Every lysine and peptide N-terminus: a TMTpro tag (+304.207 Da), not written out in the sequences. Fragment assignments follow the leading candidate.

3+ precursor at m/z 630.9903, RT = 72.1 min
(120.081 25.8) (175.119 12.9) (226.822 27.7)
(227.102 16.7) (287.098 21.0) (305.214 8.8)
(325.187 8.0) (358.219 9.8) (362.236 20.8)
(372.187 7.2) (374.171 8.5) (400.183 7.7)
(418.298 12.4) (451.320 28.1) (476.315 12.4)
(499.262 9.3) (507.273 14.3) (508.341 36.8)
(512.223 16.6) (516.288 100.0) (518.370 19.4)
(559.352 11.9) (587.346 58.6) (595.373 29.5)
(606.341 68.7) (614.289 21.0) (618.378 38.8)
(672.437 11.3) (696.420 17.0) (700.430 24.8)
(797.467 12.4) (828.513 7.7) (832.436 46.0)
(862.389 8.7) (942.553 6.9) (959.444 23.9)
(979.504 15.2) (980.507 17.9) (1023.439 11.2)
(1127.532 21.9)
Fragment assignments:
175.119	y1 +R
1023.439	y8
512.223	y8++
362.236	b1 +G
587.346	b3 +PQ
700.430	b4 +L
862.389	y7-CH4SO
959.444	y8-CH4SO
1127.532	y10-CH4SO
559.352	a3
672.437	a4
305.214	intact tag
Sequences that fit:
#1 GPQLPAPNMLM[Oxidation]MDR (confidence 0.35)
#2 GPQLPAPNMLMM[Oxidation]DR (confidence 0.30)
#3 GPQLPAPNM[Oxidation]LMMDR (confidence 0.25)
Observed mass: 1889.949 Da

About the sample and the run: Protease: trypsin. Analysis was carried out on Orbitrap Fusion Lumos.